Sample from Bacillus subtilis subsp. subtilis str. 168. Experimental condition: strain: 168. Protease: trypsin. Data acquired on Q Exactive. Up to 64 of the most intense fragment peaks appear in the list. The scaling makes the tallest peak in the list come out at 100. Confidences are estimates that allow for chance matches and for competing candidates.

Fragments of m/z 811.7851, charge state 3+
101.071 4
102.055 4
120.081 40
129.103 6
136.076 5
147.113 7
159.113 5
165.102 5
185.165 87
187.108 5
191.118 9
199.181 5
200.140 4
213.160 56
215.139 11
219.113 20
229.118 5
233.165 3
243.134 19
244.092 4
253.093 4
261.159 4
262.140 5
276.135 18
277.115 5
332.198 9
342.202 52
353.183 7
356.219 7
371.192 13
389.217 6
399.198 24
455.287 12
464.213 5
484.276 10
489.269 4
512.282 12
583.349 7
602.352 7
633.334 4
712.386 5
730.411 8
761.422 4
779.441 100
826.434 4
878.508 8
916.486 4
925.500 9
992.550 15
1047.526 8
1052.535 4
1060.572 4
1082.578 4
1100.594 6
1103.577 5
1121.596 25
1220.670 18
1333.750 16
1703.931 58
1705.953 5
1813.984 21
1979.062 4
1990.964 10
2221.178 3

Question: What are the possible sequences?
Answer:
1. VIELFQPSSVLVENVPGIIHDK, near certain, 99%

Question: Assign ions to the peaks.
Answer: 101.071 (imm(Q)), 102.055 (imm(E)), 120.081 (imm(F)), 129.103 (y1-H2O+), 147.113 (y1+), 159.113 (internal SV-CO), 185.165 (a2+), 187.108 (internal SV), 213.160 (b2+), 215.139 (internal IE-CO), 229.118 (internal VE), 233.165 (internal LF-CO), 243.134 (internal IE), 244.092 (internal EN), 253.093 (internal HD), 261.159 (internal LF), 262.140 (y2+), 276.135 (internal FQ), 342.202 (b3+), 356.219 (internal IEL), 371.192 (internal PSSV), 389.217 (internal LFQ), 399.198 (y3+), 455.287 (b4+), 484.276 (internal PSSVL), 512.282 (y4+), 602.352 (b5+), 633.334 (internal PGIIHD), 730.411 (b6+), 761.422 (y7-H2O+), 779.441 (y7+), 878.508 (y8+), 992.550 (y9+), 1082.578 (b10-H2O+), 1100.594 (b10+), 1103.577 (y10-H2O+), 1121.596 (y10+), 1220.670 (y11+), 1333.750 (y12+), 1703.931 (y16+), 1813.984 (y17-H2O+), 1979.062 (y18+), 2221.178 (y20+)

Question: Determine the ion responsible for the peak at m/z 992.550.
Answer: The annotation at m/z 992.550 is y9+, which stands for the last 9 residues (NVPGIIHDK), charge 1+.

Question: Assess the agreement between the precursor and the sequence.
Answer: The error is +0.8 ppm, given a calculated m/z of 811.7844.

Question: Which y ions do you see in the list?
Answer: y1, y2, y3, y4, y7, y8, y9, y10, y11, y12, y16, y18 and y20.

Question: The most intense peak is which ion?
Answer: m/z: 779.441 | Ion: y7+ | Description: the last 7 residues (PGIIHDK), charge 1+